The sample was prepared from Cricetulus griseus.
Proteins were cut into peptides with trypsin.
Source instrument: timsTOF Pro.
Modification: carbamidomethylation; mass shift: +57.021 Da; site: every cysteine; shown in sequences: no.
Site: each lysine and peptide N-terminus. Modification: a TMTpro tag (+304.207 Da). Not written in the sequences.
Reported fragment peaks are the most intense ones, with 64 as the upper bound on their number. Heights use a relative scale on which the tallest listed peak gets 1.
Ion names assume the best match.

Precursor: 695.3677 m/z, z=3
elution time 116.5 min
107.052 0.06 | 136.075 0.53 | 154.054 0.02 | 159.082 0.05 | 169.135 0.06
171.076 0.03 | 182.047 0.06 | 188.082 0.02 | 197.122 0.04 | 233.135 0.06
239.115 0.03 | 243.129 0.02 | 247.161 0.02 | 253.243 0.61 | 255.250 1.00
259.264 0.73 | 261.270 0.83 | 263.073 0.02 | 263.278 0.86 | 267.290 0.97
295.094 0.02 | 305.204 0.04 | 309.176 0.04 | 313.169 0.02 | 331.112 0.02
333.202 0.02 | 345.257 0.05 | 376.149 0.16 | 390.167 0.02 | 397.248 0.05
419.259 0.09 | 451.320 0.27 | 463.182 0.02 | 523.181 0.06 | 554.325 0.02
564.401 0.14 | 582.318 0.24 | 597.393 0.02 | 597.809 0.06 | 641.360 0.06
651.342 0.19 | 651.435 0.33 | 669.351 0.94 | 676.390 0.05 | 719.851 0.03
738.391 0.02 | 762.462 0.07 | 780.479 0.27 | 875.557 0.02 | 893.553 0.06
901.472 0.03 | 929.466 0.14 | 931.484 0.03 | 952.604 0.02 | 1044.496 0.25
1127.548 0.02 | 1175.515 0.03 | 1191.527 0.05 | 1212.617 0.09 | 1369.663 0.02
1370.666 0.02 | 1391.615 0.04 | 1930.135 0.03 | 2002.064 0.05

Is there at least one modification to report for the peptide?
Yes, the peptide bears oxidation on M7.

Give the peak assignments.
451.320 → y1 +K
564.401 → y2 +I
651.435 → y3 +S
780.479 → y4 +E
893.553 → y5 +L
419.259 → b1 +N
582.318 → b2 +Y
669.351 → b3 +S
929.466 → b5 +PY
1044.496 → b6 +D
1191.527 → b7 +M[Oxidation]
762.462 → y4-H2O
875.557 → y5-H2O
651.342 → b3-H2O
1369.663 → b9-CH4SO
554.325 → a2
641.360 → a3
901.472 → a5
376.149 → int. PYD
390.167 → int. M[Oxidation]LE
463.182 → int. SPYD
523.181 → int. PYDM[Oxidation]
136.075 → immonium Y
1370.666 → b9-CH4SO 13C

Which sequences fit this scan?
* NYSPYDM[Oxidation]LESIK	very high

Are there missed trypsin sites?
No missed cleavages.

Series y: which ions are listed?
y1, y2, y3, y4 and y5.

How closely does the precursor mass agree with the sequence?
Theoretical m/z = 695.3670, thus error = +0.9 ppm.